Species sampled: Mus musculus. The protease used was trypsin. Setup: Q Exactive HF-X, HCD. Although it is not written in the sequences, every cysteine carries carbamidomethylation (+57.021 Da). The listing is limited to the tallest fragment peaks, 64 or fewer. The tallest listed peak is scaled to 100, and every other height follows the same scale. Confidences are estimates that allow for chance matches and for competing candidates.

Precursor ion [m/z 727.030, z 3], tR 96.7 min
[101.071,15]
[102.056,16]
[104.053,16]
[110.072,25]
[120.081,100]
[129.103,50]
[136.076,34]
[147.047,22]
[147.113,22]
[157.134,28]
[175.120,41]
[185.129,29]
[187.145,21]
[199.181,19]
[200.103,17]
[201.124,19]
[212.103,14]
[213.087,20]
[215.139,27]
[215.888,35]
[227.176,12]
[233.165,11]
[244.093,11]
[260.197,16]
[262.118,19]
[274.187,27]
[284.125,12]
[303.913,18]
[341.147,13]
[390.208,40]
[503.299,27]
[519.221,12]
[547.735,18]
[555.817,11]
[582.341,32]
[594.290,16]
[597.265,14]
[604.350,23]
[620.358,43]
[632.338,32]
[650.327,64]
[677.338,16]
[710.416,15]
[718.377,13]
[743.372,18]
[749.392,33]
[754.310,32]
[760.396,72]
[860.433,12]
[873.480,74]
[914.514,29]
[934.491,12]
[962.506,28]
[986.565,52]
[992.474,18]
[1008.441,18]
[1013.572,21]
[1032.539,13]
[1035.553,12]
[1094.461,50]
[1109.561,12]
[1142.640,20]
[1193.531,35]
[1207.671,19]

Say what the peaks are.
175.120	y1
390.208	y3
503.299	y4
632.338	y5
760.396	y6
873.480	y7
986.565	y8
1142.640	y10
594.290	b5
754.310	b6
519.221	b9^2+
1094.461	b10
547.735	b10^2+
1193.531	b11
597.265	b11^2+
743.372	y6-NH3
102.056	a1
244.093	internal DAG
284.125	internal PDA
341.147	internal PDAG
101.071	immonium Q
110.072	immonium H

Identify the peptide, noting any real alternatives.
EHVEVCPDAGVIIQELSQR (confidence 0.99)